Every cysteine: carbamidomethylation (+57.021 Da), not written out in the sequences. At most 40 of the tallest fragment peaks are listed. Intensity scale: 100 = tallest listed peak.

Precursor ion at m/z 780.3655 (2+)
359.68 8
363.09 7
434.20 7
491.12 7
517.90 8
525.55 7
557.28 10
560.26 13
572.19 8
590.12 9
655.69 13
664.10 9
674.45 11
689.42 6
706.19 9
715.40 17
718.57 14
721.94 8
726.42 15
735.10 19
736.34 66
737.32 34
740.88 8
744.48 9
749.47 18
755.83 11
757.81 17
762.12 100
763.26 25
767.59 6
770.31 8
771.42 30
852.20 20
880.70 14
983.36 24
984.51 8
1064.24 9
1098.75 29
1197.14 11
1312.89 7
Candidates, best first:
1. TFNVDMYEEIHR(+6) | 0.99
Modified residues: a heavy SILAC label on R12
Formula: C62[13C]6H100N18O22S
Theoretical neutral mass: 1558.7182 Da
Mass error: -1.1 ppm
Explained intensity: 18%
Backbone bonds with an ion: 5 of 11
Species: Mus musculus
Observed mass: 1558.716 Da
Ions assigned:
* 560.26 = y4
* 689.42 = y5
* 852.20 = y6
* 983.36 = y7
* 363.09 = b3
* 434.20 = a4
* 771.42 = p-H2O²⁺
* 984.51 = y7 13C

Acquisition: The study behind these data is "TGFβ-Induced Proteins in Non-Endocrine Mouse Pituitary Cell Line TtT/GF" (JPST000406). The sample originates from Mus musculus. Experimental condition: strain: TtT/GF; material: cultured cells; silac mix: vehicle (light) and TGFβ (heavy); fraction: fraction 5. Proteins were subjected to digestion with trypsin. Mass spectrometer used: LTQ Orbitrap. Expect fragment mass errors of up to 0.5 m/z.